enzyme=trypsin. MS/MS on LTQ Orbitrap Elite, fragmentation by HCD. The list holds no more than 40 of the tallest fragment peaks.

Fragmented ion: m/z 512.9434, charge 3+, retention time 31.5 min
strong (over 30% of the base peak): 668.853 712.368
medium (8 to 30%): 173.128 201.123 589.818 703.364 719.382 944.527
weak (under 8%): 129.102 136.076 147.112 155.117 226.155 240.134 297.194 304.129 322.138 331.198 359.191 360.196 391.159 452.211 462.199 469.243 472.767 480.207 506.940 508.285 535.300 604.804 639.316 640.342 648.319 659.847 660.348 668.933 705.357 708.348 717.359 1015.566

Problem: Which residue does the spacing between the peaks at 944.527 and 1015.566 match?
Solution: The separation is 71.039, consistent with alanine (A) at residue mass 71.037.

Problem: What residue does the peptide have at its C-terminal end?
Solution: Lysine (K).

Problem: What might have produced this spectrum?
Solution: LSGTYAPKPSPGPHK [high, 99%]

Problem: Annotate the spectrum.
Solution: 129.10 [y1-H2O+] | 136.08 [imm Y] | 147.11 [y1+] | 173.13 [a2+] | 201.12 [b2+] | 226.16 [internal-PK] | 240.13 [b3-H2O+] | 297.19 [internal-APK] | 304.13 [internal-GTY-H2O] | 322.14 [internal-GTY] | 331.20 [a4+] | 359.19 [b4+] | 360.20 [y7++] | 472.77 [y9++] | 506.94 [precursor-H2O+++] | 508.29 [y10++] | 535.30 [y5+] | 589.82 [y11++] | 640.34 [y12++] | 659.85 [y13-H2O++] | 668.85 [y13++] | 703.36 [y14-H2O++] | 712.37 [y14++] | 719.38 [y7+] | 944.53 [y9+] | 1015.57 [y10+]

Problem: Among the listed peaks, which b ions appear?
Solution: b2 and b4.

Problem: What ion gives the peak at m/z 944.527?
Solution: The signal at m/z 944.527 corresponds to y9+, namely the last 9 residues (PKPSPGPHK), charge 1+.

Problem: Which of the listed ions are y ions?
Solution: y1, y5, y7, y9, y10, y11, y12, y13 and y14.

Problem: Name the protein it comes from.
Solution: Small ribosomal subunit protein eS4B (rps402, Q9USW5), residues 23 to 37 (other genes whose proteins hold it: 2).